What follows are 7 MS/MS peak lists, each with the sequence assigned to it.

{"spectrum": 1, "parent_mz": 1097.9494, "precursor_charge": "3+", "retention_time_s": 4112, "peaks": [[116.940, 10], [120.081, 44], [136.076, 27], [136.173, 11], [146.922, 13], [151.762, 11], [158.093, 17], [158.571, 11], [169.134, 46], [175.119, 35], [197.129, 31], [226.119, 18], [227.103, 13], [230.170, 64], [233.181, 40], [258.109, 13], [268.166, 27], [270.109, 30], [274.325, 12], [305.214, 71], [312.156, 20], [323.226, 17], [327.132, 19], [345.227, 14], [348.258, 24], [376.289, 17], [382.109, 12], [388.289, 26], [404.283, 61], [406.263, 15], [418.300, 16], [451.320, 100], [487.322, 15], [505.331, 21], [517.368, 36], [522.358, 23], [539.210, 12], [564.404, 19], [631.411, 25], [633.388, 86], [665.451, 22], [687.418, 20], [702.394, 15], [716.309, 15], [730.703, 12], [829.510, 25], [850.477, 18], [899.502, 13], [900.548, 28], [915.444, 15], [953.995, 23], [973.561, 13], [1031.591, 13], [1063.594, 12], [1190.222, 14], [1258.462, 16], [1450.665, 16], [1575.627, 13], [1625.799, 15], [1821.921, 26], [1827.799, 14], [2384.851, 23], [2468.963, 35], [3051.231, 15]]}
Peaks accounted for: {"451.320": "y1", "564.404": "y2", "665.451": "y3", "404.283": "b1", "517.368": "b2", "631.411": "b3", "973.561": "b6", "1063.594": "b14^2", "376.289": "a1", "120.081": "imm F", "305.214": "cleaved tag"}
Call: (tmtpro)-VINLNDNTFTEK(tmtpro)GAVAMAETLK(tmtpro), 0.90
Mass error: -3.1 ppm; Share of listed intensity explained: 27%; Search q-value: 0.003; Protein: Ran GTPase-activating protein 1 (RANGAP1, P46060); Order not shown by the fragments: L4-D6, N7-A14, V15-E19

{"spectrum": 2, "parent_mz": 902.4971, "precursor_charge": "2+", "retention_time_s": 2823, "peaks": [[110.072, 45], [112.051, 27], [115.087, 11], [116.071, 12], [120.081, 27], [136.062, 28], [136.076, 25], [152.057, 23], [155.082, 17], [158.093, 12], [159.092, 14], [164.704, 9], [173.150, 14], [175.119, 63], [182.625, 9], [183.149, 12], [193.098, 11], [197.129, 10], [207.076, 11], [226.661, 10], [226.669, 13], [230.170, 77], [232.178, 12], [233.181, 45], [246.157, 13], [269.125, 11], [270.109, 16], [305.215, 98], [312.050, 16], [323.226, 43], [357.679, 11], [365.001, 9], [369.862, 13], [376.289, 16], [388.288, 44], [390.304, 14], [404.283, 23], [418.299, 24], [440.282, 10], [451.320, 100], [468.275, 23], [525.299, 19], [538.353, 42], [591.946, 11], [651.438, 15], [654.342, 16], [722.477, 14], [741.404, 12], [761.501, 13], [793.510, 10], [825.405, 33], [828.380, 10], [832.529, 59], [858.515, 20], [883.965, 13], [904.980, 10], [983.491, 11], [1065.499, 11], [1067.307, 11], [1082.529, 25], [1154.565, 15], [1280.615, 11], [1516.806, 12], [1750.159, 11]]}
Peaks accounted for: {"451.320": "y1", "538.353": "y2", "651.438": "y3", "722.477": "y4", "793.510": "y5", "468.275": "b1", "525.299": "b2", "654.342": "b3", "825.405": "b5", "1082.529": "b7", "1065.499": "b7-NH3", "440.282": "a1", "136.076": "imm Y", "159.092": "imm W", "305.215": "cleaved tag"}
Call: (tmtpro)-YGEGNWAAISK(tmtpro), 0.99
Mass error: -0.9 ppm; Share of listed intensity explained: 32%; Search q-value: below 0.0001; Protein: Telomeric repeat-binding factor 2 (TERF2, Q15554); Order not shown by the fragments: G4-N5

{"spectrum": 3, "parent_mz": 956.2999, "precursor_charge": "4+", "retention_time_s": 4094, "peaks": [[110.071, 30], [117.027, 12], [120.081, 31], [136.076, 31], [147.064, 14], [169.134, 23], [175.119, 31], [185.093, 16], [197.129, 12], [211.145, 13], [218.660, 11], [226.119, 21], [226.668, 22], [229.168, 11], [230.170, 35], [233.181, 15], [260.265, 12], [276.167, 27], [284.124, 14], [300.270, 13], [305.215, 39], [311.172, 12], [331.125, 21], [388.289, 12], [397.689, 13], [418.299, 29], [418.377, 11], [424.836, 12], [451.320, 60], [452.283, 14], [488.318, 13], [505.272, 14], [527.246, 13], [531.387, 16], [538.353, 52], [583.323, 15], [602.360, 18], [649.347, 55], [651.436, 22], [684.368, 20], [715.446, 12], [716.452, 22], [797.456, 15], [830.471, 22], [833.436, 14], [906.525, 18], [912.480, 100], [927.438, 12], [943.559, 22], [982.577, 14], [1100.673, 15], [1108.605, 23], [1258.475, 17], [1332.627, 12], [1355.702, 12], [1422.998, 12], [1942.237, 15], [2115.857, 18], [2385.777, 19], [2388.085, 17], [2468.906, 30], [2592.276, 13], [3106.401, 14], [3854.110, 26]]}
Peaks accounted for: {"451.320": "y1", "538.353": "y2", "651.436": "y3", "1100.673": "y14^2", "452.283": "b1", "583.323": "b2", "684.368": "b3", "797.456": "b4", "912.480": "b5", "1108.605": "b7", "331.125": "SQD internal", "527.246": "PVSQD internal", "120.081": "imm F", "305.215": "cleaved tag"}
Call: (tmtpro)-FMTLDPVSQDALPPK(tmtpro)QNPQTLQLISK(tmtpro), 0.90
Mass error: +3.2 ppm; Share of listed intensity explained: 33%; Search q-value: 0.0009; Protein: Mediator of RNA polymerase II transcription subunit 17 (MED17, Q9NVC6); Order not shown by the fragments: P6-V7, S8-L12, P13-L23

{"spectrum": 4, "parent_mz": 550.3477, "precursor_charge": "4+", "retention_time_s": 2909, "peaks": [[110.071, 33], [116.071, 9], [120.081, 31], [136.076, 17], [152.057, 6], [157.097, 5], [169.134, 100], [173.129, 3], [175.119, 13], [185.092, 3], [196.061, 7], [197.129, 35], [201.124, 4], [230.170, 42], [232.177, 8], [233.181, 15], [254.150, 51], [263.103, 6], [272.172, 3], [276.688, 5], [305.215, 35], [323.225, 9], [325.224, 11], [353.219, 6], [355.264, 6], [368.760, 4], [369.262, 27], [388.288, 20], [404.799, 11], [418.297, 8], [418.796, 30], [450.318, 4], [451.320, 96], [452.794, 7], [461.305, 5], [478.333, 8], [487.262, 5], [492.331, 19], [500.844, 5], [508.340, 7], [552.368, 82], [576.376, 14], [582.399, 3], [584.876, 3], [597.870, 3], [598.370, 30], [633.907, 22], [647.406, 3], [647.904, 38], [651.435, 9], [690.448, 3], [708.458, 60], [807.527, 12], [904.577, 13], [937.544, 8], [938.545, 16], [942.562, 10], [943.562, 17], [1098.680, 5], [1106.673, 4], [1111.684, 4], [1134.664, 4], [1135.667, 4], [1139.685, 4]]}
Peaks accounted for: {"451.320": "y1", "552.368": "y2", "276.688": "y2^2", "651.435": "y3", "708.458": "y4", "807.527": "y5", "904.577": "y6", "452.794": "y6^2", "369.262": "b1^2", "418.796": "b2^2", "492.331": "b3^2", "1098.680": "b4", "598.370": "b5^2", "647.904": "b6^2", "690.448": "y4-H2O", "157.097": "VG internal", "169.134": "PV-CO internal", "173.129": "VT-CO internal", "197.129": "PV internal", "201.124": "VT internal", "254.150": "PVG internal", "263.103": "FD internal", "353.219": "VPVG internal", "120.081": "imm F", "305.215": "cleaved tag"}
Call: (tmtpro)-K(tmtpro)VFDPVPVGVTK(tmtpro), 0.99
Mass error: -1.8 ppm; Share of listed intensity explained: 65%; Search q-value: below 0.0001; Protein: ATP-dependent RNA helicase A (DHX9, Q08211); Order not shown by the fragments: none

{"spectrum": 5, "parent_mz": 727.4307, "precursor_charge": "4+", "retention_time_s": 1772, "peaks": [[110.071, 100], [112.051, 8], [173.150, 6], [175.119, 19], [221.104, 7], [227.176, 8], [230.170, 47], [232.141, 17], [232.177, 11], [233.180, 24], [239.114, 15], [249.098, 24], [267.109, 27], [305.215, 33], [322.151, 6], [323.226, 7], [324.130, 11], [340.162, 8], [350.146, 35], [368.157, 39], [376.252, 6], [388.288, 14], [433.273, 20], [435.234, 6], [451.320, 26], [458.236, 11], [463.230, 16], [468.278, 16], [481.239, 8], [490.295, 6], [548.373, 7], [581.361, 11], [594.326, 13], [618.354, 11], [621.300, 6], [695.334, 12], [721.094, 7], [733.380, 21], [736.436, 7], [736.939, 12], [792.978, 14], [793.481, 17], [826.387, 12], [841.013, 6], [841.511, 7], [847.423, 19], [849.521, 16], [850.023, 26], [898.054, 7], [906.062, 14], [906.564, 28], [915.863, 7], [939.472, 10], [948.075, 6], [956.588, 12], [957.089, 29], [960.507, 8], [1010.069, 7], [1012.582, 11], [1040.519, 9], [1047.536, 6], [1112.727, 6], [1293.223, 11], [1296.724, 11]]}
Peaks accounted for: {"451.320": "y1", "1112.727": "y4", "433.273": "b1", "490.295": "b2", "618.354": "b3", "733.380": "b4", "847.423": "b5", "960.507": "b6", "1047.536": "b7", "305.215": "cleaved tag"}
Call: (tmtpro)-QGQDNLSSVK(tmtpro)ETQK(tmtpro)K(tmtpro), 0.90
Mass error: -1.4 ppm; Share of listed intensity explained: 16%; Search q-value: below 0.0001; Protein: Endoplasmic reticulum resident protein 29 (ERP29, P30040); Order not shown by the fragments: S8-E11, T12-K14

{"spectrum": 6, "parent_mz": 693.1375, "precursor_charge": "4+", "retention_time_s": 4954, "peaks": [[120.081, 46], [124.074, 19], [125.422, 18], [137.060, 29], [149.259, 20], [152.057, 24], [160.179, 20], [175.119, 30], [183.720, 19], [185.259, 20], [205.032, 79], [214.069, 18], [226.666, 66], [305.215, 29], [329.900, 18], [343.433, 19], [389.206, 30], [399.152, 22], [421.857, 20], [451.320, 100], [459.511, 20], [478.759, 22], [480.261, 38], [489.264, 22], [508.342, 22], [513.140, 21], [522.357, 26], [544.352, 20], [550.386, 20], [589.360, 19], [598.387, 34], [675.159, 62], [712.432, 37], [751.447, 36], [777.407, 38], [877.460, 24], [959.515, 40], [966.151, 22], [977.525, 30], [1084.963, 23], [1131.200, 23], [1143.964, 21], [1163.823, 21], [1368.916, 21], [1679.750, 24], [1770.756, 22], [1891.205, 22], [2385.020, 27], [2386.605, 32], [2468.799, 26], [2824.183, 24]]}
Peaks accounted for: {"451.320": "y1", "598.387": "y2", "712.432": "y3", "777.407": "b5", "977.525": "b7", "959.515": "b7-H2O", "399.152": "GPED internal", "120.081": "imm F", "305.215": "cleaved tag"}
Call: (tmtpro)-ATNEGLSLMLIGPEDVINFK(tmtpro), 0.90
Mass error: -2.5 ppm; Share of listed intensity explained: 25%; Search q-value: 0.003; Protein: ATP-dependent RNA helicase DDX24 (DDX24, Q9GZR7); Order not shown by the fragments: A1-G5, L6-S7, L8-I17

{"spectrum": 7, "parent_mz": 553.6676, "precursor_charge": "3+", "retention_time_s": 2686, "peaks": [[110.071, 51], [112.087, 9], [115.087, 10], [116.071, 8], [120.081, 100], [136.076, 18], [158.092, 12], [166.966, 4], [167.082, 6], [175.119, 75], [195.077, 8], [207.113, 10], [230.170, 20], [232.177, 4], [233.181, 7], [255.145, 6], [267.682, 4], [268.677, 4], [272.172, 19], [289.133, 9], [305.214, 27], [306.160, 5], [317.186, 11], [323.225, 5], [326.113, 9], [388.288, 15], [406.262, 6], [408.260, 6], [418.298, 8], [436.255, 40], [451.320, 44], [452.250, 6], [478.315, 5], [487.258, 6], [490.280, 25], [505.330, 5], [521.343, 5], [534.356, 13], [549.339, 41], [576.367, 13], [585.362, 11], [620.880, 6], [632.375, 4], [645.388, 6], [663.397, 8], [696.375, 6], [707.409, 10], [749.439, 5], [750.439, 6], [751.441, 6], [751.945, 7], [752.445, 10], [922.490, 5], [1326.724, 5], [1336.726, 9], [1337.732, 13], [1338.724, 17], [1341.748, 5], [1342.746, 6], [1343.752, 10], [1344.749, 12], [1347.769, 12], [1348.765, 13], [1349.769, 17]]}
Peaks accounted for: {"175.119": "y1", "306.160": "y2", "490.280": "y4", "922.490": "y8", "585.362": "b5^2", "620.880": "b6^2", "158.092": "y1-NH3", "289.133": "y2-NH3", "112.087": "imm R-NH3", "120.081": "imm F", "305.214": "cleaved tag"}
Call: (tmtpro)-K(tmtpro)IGFDAIMR, 0.99
Mass error: -1.5 ppm; Share of listed intensity explained: 32%; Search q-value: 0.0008; Protein: Protein transport protein Sec24D (SEC24D, O94855); Order not shown by the fragments: I2-D5

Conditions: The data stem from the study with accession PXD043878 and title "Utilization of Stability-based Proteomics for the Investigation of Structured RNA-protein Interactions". The analysed material came from Homo sapiens. LNCaP nuclear lysates treated with RNA ligands; SPROX, TPP or triple helix pulldown; iFASP digestion, TMT 16-plex labelling, offline C18 cleanup; LC-MS/MS on Orbitrap Exploris 480. Conditions of this sample: strain: LNCaP; material: nuclear lysate. For digestion, trypsin was used. Instrument = Orbitrap Exploris 480; fragmentation = HCD.